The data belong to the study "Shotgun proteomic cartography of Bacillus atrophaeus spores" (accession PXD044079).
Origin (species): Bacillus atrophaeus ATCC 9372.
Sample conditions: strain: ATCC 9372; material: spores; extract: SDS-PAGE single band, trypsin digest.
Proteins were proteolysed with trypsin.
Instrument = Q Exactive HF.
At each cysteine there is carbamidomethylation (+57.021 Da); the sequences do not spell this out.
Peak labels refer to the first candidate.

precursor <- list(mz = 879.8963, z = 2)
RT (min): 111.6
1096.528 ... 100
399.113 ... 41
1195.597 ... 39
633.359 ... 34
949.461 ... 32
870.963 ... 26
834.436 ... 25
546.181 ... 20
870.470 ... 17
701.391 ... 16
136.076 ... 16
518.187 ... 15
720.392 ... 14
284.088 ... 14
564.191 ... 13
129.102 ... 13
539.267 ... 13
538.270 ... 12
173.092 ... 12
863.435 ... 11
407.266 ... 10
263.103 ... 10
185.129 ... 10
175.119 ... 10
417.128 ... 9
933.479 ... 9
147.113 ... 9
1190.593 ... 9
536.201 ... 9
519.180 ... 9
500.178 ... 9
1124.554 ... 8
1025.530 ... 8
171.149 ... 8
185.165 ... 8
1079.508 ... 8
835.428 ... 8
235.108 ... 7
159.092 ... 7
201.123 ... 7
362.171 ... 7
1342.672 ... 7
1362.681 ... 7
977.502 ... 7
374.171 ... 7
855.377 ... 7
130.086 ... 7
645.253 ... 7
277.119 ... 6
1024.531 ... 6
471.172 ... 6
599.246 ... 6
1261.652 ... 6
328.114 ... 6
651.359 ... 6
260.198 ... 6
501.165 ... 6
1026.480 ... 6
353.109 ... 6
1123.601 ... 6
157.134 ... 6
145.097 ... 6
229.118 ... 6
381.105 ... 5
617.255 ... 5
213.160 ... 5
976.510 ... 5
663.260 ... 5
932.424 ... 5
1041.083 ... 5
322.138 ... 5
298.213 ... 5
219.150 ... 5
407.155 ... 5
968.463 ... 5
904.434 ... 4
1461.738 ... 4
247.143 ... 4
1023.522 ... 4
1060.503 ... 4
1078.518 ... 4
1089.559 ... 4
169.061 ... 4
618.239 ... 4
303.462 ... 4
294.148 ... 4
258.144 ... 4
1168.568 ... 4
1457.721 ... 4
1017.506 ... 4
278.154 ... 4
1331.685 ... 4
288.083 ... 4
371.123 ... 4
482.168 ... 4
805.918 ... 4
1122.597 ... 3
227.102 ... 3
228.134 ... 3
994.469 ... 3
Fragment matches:
129.102,y1-H2O
130.086,y1-NH3
147.113,y1
169.061,b2-H2O
219.150,int FV-CO
227.102,int PE
235.108,int DF-CO
247.143,int FV
260.198,y2
263.103,int DF
277.119,int EF
284.088,b3-H2O
288.083,int GDD
362.171,int DFV
374.171,int PEF
399.113,b4-H2O
407.266,y3
417.128,b4
536.201,a5
546.181,b5-H2O
564.191,b5
633.359,y5
645.253,b6-H2O
663.260,b6
720.392,y6
834.436,y7
932.424,y8-NH3
949.461,y8
1078.518,y9-H2O
1079.508,y9-NH3
1096.528,y9
1195.597,y10
1342.672,y11
Rank 1: EGDDFVFDNSPEFLK
Certainty: confident, 99%
Modifications: none; Calculated mass: 1757.7784 Da; Share of listed intensity explained: 51%; Bonds covered: 10 of 14; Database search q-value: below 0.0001; Taxon: Bacillus atrophaeus; Precursor neutral mass: 1757.778 Da